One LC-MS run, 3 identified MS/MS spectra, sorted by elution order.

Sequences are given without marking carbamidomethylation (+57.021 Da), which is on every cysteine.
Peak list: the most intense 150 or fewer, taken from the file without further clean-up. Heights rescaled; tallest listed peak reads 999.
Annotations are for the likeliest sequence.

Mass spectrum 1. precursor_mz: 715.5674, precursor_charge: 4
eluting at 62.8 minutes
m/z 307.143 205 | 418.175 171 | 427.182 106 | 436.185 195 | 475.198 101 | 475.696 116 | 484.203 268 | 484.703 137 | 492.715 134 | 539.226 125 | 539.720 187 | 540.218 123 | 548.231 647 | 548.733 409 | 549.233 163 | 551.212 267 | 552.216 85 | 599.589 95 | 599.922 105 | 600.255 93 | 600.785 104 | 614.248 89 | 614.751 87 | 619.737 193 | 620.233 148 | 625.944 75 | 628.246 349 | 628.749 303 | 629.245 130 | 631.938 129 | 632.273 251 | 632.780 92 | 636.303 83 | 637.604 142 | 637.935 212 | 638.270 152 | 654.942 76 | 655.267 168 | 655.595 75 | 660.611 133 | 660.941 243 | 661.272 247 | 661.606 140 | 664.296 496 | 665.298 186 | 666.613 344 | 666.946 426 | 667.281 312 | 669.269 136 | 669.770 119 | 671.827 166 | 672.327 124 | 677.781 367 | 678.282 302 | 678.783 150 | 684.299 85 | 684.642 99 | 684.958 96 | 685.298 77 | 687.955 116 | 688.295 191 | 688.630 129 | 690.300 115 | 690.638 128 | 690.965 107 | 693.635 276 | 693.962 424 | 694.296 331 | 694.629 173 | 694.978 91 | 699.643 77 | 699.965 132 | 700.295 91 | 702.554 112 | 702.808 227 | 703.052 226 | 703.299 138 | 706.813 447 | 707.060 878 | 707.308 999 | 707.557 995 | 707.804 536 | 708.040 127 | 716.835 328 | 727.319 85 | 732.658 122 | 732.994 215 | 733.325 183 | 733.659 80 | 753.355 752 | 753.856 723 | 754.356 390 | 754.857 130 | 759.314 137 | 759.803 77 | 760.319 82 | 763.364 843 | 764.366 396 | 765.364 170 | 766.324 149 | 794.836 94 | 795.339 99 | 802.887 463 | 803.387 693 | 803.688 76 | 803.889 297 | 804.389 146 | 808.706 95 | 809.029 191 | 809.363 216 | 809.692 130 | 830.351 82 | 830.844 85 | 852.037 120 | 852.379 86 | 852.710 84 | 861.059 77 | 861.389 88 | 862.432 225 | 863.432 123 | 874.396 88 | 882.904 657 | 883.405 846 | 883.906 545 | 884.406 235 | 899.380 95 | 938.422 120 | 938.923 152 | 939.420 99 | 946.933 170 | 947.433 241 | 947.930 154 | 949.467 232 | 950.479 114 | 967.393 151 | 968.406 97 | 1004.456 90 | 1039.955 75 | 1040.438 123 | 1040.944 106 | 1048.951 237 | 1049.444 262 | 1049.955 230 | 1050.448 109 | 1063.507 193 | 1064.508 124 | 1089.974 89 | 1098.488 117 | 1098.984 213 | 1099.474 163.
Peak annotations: 307.143 y2, 418.175 y3-H2O, 427.182 b7 2+, 436.185 y3, 475.198 b8-H2O 2+, 475.696 b8-NH3 2+, 484.203 b8 2+, 484.703 b8 2+ isotope, 539.226 b9-H2O 2+, 539.720 b9-NH3 2+, 540.218 b9-NH3 2+ isotope, 548.231 b9 2+, 548.733 b9 2+ isotope, 549.233 b9 2+ 2nd isotope, 551.212 y4, 552.216 y4 isotope, 599.589 b15 3+, 599.922 b15 3+ isotope, 600.255 b15 3+ 2nd isotope, 600.785 y10 2+, 619.737 b10-NH3 2+, 620.233 b10-NH3 2+ isotope, 628.246 b10 2+, 628.749 b10 2+ isotope, 629.245 b10 2+ 2nd isotope, 636.303 y11 2+, 637.604 b16 3+, 637.935 b16 3+ isotope, 638.270 b16 3+ 2nd isotope, 664.296 y5, 665.298 y5 isotope, 666.613 b17 3+, 666.946 b17 3+ isotope, 667.281 b17 3+ 2nd isotope, 669.269 b11-NH3 2+, 669.770 b11-NH3 2+ isotope, 671.827 y12 2+, 672.327 y12 2+ isotope, 677.781 b11 2+, 678.282 b11 2+ isotope, 678.783 b11 2+ 2nd isotope, 699.643 b18 3+, 732.658 b19 3+, 732.994 b19 3+ isotope, 733.325 b19 3+ 2nd isotope, 733.659 b19 3+ 3rd isotope, 753.355 y13 2+, 753.856 y13 2+ isotope, 754.356 y13 2+ 2nd isotope, 754.857 y13 2+ 3rd isotope, 759.314 b12 2+, 763.364 y6, 764.366 y6 isotope, 765.364 y6 2nd isotope, 766.324 b6, 794.836 b13 2+, 795.339 b13 2+ isotope, 802.887 y14 2+, 803.387 y14 2+ isotope, 803.889 y14 2+ 2nd isotope, 804.389 y14 2+ 3rd isotope, 808.706 b21 3+, 830.351 b14 2+, 862.432 y7, 863.432 y7 isotope, 874.396 y15-NH3 2+, 882.904 y15 2+, 883.405 y15 2+ isotope, 883.906 y15 2+ 2nd isotope, 884.406 y15 2+ 3rd isotope, 938.422 y16-NH3 2+, 938.923 y16-NH3 2+ isotope, 939.420 y16-NH3 2+ 2nd isotope, 946.933 y16 2+, 947.433 y16 2+ isotope, 947.930 y16 2+ 2nd isotope, 949.467 y8, 950.479 y8 isotope, 967.393 b8, 1039.955 b18-H2O 2+, 1040.438 b18-NH3 2+, 1040.944 b18-NH3 2+ isotope, 1048.951 b18 2+, 1049.444 b18 2+ isotope, 1063.507 y9, 1064.508 y9 isotope, 1089.974 b19-NH3 2+, 1098.488 b19 2+, 1098.984 b19 2+ isotope
Proposed sequence: NHRES[Formyl]NSNQCVYAAHNSVVIDECK
Conf.: high
Alternative assignments: none

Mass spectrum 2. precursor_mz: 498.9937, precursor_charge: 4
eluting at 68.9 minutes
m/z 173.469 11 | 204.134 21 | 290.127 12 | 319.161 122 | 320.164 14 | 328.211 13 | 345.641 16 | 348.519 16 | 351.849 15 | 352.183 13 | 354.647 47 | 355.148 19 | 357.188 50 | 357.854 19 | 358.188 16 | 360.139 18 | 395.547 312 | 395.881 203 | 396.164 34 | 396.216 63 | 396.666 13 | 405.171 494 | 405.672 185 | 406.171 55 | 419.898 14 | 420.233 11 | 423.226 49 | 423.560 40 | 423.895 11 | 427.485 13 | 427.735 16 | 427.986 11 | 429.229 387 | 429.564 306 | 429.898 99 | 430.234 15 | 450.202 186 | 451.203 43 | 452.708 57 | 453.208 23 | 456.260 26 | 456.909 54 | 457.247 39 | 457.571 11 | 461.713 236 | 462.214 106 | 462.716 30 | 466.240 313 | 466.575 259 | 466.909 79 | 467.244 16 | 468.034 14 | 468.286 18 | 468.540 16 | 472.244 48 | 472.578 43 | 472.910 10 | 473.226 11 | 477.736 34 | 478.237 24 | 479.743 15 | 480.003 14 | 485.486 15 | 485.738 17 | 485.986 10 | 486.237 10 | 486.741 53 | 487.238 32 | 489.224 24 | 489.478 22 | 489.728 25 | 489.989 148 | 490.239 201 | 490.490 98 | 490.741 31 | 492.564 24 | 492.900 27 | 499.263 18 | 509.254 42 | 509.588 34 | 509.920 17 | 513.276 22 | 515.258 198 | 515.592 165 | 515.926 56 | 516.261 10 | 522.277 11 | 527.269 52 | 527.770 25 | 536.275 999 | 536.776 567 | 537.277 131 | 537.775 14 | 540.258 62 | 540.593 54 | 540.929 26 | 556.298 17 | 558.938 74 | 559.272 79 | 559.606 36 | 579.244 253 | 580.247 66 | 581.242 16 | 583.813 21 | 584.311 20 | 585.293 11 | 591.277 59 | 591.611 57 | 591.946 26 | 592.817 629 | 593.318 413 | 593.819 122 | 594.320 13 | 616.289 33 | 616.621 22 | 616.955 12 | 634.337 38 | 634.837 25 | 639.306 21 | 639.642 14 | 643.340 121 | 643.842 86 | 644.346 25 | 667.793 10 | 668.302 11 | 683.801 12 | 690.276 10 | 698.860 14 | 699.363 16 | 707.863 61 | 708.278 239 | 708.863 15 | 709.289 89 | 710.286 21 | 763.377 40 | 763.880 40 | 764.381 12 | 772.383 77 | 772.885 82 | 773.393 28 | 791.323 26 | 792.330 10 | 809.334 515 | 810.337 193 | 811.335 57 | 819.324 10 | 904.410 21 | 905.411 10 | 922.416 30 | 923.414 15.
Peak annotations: 204.134 y2, 290.127 y5 2+, 319.161 y3, 320.164 y3 isotope, 345.641 y6-H2O 2+, 354.647 y6 2+, 355.148 y6 2+ isotope, 357.188 b3, 357.854 b10 3+, 358.188 b10 3+ isotope, 360.139 int TEE, 395.547 b11 3+, 395.881 b11 3+ isotope, 396.164 y7-H2O 2+, 396.216 b11 3+ 2nd isotope, 396.666 y7-H2O 2+ isotope, 405.171 y7 2+, 405.672 y7 2+ isotope, 406.171 y7 2+ 2nd isotope, 429.229 b12 3+, 429.564 b12 3+ isotope, 429.898 b12 3+ 2nd isotope, 430.234 b12 3+ 3rd isotope, 450.202 y4, 451.203 y4 isotope, 452.708 y8-H2O 2+, 453.208 y8-H2O 2+ isotope, 456.260 b4, 461.713 y8 2+, 462.214 y8 2+ isotope, 462.716 y8 2+ 2nd isotope, 472.244 b13 3+, 472.578 b13 3+ isotope, 472.910 b13 3+ 2nd isotope, 473.226 int ITEE, 477.736 b9-H2O 2+, 478.237 b9-H2O 2+ isotope, 486.741 b9 2+, 487.238 b9 2+ isotope, 513.276 b5, 515.258 b14 3+, 515.592 b14 3+ isotope, 515.926 b14 3+ 2nd isotope, 516.261 b14 3+ 3rd isotope, 527.269 b10-H2O 2+, 527.770 b10-H2O 2+ isotope, 536.275 b10 2+, 536.776 b10 2+ isotope, 537.277 b10 2+ 2nd isotope, 537.775 b10 2+ 3rd isotope, 558.938 b15 3+, 559.272 b15 3+ isotope, 559.606 b15 3+ 2nd isotope, 579.244 y5, 580.247 y5 isotope, 583.813 b11-H2O 2+, 584.311 b11-H2O 2+ isotope, 592.817 b11 2+, 593.318 b11 2+ isotope, 593.819 b11 2+ 2nd isotope, 594.320 b11 2+ 3rd isotope, 616.289 b17 3+, 616.621 b17 3+ isotope, 616.955 b17 3+ 2nd isotope, 634.337 b12-H2O 2+, 634.837 b12-H2O 2+ isotope, 643.340 b12 2+, 643.842 b12 2+ isotope, 644.346 b12 2+ 2nd isotope, 667.793 y12-H2O 2+, 690.276 y6-H2O, 698.860 b13-H2O 2+, 699.363 b13-H2O 2+ isotope, 707.863 b13 2+, 763.377 b14-H2O 2+, 763.880 b14-H2O 2+ isotope, 764.381 b14-H2O 2+ 2nd isotope, 772.383 b14 2+, 772.885 b14 2+ isotope, 773.393 b14 2+ 2nd isotope, 791.323 y7-H2O, 792.330 y7-H2O isotope, 809.334 y7, 810.337 y7 isotope, 811.335 y7 2nd isotope, 904.410 y8-H2O, 905.411 y8-H2O isotope, 922.416 y8, 923.414 y8 isotope
Proposed sequence: RAEVGKDESVITEEMN[Deamidated]GK
Conf.: very high
Alternative assignments: none

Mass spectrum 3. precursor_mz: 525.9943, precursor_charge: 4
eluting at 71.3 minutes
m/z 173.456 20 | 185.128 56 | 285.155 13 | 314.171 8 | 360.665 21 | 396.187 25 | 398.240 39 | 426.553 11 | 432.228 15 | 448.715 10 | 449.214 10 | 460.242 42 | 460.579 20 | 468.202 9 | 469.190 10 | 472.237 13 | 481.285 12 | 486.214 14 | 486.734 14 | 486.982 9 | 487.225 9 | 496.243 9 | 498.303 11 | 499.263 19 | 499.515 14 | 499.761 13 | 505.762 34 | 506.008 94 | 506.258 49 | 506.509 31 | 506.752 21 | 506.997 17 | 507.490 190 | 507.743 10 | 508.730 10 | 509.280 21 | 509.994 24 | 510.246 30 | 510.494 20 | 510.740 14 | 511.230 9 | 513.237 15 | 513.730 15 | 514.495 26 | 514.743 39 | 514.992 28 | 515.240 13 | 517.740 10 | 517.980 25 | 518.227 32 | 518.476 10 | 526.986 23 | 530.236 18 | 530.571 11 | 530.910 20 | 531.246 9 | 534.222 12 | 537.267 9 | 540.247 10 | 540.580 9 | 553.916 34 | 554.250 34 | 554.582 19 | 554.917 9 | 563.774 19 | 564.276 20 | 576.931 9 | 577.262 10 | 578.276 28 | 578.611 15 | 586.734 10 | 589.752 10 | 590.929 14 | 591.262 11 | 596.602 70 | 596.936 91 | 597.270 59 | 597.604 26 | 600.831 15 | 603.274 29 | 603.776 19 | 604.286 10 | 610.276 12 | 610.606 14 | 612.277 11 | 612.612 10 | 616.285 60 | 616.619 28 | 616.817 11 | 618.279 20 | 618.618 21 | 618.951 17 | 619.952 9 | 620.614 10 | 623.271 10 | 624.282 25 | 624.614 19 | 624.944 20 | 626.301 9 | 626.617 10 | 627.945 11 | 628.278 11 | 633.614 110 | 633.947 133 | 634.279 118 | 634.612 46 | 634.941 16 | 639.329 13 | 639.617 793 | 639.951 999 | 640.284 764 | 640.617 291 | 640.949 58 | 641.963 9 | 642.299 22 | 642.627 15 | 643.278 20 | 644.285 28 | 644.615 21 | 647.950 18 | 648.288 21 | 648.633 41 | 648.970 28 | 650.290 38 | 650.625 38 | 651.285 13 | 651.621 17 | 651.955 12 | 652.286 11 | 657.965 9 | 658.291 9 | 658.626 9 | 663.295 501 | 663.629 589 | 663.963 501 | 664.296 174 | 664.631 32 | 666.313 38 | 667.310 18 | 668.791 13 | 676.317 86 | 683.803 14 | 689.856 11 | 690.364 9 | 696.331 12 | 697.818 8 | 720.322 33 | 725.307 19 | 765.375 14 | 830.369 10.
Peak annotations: 185.128 b2, 314.171 b3, 448.715 y7 2+, 449.214 int ERY, 472.237 b8-H2O 2+, 487.225 y11 3+, 496.243 b5-NH3, 509.994 prec-CH4SO 4+, 510.246 prec-CH4SO 4+ isotope, 510.494 prec-CH4SO 4+ 2nd isotope, 513.237 y8 2+, 530.236 y12 3+, 530.571 y12 3+ isotope, 530.910 y12 3+ 2nd isotope, 531.246 y12 3+ 3rd isotope, 537.267 y4, 553.916 y13 3+, 554.250 y13 3+ isotope, 554.582 y13 3+ 2nd isotope, 554.917 y13 3+ 3rd isotope, 596.602 y14 3+, 596.936 y14 3+ isotope, 597.270 y14 3+ 2nd isotope, 597.604 y14 3+ 3rd isotope, 603.274 b10 2+, 603.776 b10 2+ isotope, 639.617 y15 3+, 639.951 y15 3+ isotope, 640.284 y15 3+ 2nd isotope, 640.617 y15 3+ 3rd isotope, 643.278 y10-H2O 2+, 663.295 y16 3+, 663.629 y16 3+ isotope, 663.963 y16 3+ 2nd isotope, 664.296 y16 3+ 3rd isotope, 666.313 y5, 668.791 b11 2+, 765.375 y6, 830.369 y13 2+
Proposed sequence: LAEQAERYDEMVES[Formyl]M[Oxidation]KK
Conf.: high
Alternative assignments: none

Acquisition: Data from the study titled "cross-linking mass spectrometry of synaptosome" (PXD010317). Species sampled: Mus musculus. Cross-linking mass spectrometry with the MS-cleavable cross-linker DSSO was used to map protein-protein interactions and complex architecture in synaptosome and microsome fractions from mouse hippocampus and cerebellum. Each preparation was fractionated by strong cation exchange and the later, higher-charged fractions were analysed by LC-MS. Conditions of this sample: run type: fraction series; strain: C57BL/6; material: hippocampus; extract: synaptosome fraction; treatment: DSSO cross-linking; fraction: SCX fraction 18. The peptides result from digestion with trypsin. The measurements used LTQ Orbitrap Elite as the mass spectrometer and CID for fragmentation.